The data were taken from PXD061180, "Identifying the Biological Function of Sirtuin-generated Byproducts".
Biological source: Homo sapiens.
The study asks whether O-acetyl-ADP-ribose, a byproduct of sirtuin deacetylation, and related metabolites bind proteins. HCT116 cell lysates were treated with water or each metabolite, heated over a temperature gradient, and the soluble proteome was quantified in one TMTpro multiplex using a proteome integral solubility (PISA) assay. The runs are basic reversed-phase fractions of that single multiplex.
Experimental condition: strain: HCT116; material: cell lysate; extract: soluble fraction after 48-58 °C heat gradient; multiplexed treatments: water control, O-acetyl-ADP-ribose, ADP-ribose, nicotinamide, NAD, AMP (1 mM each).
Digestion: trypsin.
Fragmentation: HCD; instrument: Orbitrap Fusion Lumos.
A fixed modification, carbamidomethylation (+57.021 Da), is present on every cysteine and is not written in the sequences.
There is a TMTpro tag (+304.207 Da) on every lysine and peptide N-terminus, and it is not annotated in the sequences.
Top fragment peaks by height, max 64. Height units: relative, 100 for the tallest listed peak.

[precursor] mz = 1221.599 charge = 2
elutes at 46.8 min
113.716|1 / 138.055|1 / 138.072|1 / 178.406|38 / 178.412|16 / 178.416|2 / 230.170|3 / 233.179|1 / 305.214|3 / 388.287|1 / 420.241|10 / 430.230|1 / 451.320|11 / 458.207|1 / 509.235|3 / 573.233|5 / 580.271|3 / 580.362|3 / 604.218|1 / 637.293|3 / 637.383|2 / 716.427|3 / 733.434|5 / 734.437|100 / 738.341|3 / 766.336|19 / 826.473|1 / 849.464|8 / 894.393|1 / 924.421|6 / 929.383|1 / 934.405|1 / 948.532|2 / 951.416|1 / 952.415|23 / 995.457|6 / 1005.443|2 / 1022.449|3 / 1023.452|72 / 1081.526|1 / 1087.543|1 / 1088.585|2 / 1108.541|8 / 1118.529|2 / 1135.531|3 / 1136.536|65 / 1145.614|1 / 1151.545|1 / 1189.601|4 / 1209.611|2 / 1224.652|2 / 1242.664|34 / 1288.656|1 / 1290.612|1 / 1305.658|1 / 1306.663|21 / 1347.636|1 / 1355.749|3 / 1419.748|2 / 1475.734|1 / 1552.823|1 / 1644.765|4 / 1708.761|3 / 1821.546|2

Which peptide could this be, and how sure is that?
DCGEWAIPGGM[Oxidation]VDPGEK
Chance of being right: 99%
Close rivals: n/a

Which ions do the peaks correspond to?
451.320 y1, 580.362 y2, 637.383 y3, 734.437 y4, 849.464 y5, 948.532 y6, 1209.611 y9, 1306.663 y10, 1419.748 y11, 420.241 b1, 580.271 b2, 637.293 b3, 766.336 b4, 952.415 b5, 1023.452 b6, 1136.536 b7, 1290.612 b9, 1347.636 b10, 1708.761 b13, 716.427 y4-H2O, 1088.585 y8-CH4SO, 1145.614 y9-CH4SO, 1242.664 y10-CH4SO, 1288.656 y10-H2O, 1355.749 y11-CH4SO, 934.405 b5-H2O, 1005.443 b6-H2O, 1118.529 b7-H2O, 1644.765 b13-CH4SO, 738.341 a4, 924.421 a5, 995.457 a6, 1108.541 a7, 1189.601 precursor-CH4SO 2+, 458.207 internal PGGM[Oxidation]V, 573.233 internal PGGM[Oxidation]VD, 305.214 intact tag